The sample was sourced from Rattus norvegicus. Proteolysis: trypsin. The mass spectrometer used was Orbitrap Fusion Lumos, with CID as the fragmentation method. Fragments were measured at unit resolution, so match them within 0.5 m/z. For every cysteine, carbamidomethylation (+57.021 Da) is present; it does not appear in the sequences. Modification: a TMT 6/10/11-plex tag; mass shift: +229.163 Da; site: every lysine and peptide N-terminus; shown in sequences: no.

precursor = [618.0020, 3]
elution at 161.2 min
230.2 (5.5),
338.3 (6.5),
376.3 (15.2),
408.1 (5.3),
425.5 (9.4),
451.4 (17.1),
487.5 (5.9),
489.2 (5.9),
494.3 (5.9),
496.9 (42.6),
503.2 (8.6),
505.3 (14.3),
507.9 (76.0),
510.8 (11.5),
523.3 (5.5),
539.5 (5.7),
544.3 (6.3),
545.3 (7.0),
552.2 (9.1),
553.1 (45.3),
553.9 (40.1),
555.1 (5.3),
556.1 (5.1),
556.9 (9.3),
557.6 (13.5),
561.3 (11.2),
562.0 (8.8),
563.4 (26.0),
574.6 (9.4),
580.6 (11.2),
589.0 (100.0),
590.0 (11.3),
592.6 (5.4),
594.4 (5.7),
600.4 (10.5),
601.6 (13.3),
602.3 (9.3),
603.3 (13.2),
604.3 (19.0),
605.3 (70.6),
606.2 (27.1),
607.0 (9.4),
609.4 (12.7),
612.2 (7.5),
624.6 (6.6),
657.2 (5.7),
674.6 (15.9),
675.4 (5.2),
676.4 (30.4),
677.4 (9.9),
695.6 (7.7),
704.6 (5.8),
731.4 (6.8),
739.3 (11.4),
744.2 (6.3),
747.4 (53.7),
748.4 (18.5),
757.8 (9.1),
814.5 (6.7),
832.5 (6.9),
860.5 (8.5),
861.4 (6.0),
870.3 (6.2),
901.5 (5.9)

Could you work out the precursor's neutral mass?
M = (m/z − 1.00728) × 3 = 1850.984 Da.

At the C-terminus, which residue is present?
Arginine (R).

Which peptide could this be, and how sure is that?
YPITQCLAAPAVYR (prob. 99%)

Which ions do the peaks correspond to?
y2 338.3 | y5 605.3 | y6 676.4 | y7 747.4 | y8 860.5 | y9²⁺ 510.8 | b3 603.3 | b5 832.5 | b6²⁺ 496.9 | b7²⁺ 553.1 | b8²⁺ 589.0 | b12²⁺ 757.8 | b5-H2O 814.5 | b7-H2O²⁺ 544.3 | y5 iso1 606.2 | y6 iso1 677.4 | y7 iso1 748.4 | y8 iso1 861.4

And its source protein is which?
medium-chain acyl-CoA ligase (Acsm1, A0A0G2K125), residues 389 to 402.

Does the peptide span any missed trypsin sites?
It has none.